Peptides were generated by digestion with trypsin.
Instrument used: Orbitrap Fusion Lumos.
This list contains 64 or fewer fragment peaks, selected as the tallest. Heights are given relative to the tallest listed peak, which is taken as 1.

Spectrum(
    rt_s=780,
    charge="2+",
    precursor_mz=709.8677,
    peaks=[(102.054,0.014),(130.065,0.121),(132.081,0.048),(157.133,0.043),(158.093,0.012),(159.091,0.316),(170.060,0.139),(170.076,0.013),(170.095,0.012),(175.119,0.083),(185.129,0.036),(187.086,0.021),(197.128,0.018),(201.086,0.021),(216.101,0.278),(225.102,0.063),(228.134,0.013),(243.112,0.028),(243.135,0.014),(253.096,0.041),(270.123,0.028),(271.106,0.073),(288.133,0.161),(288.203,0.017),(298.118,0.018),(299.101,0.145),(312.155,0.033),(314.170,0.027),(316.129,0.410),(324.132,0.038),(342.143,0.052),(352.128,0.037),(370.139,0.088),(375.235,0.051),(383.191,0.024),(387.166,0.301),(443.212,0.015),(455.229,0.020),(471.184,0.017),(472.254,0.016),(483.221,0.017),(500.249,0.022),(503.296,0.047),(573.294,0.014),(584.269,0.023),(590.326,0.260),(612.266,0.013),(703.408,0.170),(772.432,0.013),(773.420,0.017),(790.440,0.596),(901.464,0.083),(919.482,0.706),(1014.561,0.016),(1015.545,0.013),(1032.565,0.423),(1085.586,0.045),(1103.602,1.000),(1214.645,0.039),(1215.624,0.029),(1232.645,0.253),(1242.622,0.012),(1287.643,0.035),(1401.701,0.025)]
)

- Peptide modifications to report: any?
  None.

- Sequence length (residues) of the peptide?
  12 residues in total.

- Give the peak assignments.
  y1 +R 175.119, y2 +L 288.203, y3 +S 375.235, y4 +Q 503.296, y5 +S 590.326, y6 +L 703.408, y7 +S 790.440, y8 +E 919.482, y9 +L 1032.565, y10 +A 1103.602, y11 +E 1232.645, b2 +WE 316.129, b3 +A 387.166, b4 +L 500.249, y1-NH3 158.093, y5-NH3 573.294, y7-H2O 772.432, y7-NH3 773.420, y8-H2O 901.464, y9-H2O 1014.561, y9-NH3 1015.545, y10-H2O 1085.586, y11-H2O 1214.645, y11-NH3 1215.624, b2-H2O 298.118, a2 288.133, a4 472.254, internal-AL-CO 157.133, internal-AL 185.129, internal-EA 201.086, internal-LE 243.135, internal-EAL 314.170, internal-EALE 443.212, E immonium 102.054, W immonium 159.091

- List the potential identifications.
  WEALESLSQSLR 0.99

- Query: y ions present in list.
  y1, y2, y3, y4, y5, y6, y7, y8, y9, y10 and y11.

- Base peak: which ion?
  m/z 1103.602 is due to y10, that is, the last 10 residues (ALESLSQSLR), charge 1+.

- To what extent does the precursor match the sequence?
  m/z (calc) = 709.8673; error = +0.5 ppm.